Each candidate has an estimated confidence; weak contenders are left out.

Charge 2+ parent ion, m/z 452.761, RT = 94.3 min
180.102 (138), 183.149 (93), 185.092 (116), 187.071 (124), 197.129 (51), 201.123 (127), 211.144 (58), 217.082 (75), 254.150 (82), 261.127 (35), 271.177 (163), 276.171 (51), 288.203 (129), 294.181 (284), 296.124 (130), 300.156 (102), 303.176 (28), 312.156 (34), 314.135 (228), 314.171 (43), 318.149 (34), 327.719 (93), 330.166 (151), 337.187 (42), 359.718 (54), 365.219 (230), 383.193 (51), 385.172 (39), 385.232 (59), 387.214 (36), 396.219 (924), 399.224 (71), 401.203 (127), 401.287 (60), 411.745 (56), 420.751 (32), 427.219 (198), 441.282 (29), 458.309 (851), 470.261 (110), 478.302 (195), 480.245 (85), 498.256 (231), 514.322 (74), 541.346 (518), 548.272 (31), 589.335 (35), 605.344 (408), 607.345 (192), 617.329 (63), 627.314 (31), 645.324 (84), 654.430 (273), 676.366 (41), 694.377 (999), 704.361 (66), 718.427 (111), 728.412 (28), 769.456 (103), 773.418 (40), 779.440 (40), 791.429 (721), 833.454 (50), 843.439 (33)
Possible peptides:
  IPSELAFK (confident)
Formula: C43H69N9O12
Calculated mass: 903.5066 Da
Share of listed intensity explained: 55%
Species: Chlorobaculum tepidum
Marked peaks: y6 694.377, y7²⁺ 396.219, y7 791.429, y2 294.181, internal PSELA 498.256, y3 365.219, internal PSE 314.135, b4 427.219, y4 478.302, y5 607.345, internal SEL 330.166, internal PSE-H2O 296.124, internal SELA 401.203, internal PS 185.092, a2 183.149, internal PSELAF 645.324, internal SE 217.082, a4 399.224, b2 211.144, y2-H2O 276.171, internal ELA 314.171, y6-H2O 676.366, y7-H2O 773.418, y7-H2O²⁺ 387.214, y5-H2O 589.335, internal SEL-H2O 312.156
Probably mixed in: ADLM[+15.9949]GIIR/2 at m/z 452.75, with b2 187.071, y2 288.203, b3 300.156, y3 401.287, y4 458.309, y5 605.344, y6 718.427, y7 833.454

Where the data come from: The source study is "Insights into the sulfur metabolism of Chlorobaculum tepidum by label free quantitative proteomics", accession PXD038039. This sample is of Chlorobaculum tepidum TLS origin. The sample was digested using trypsin. Frag. method: HCD.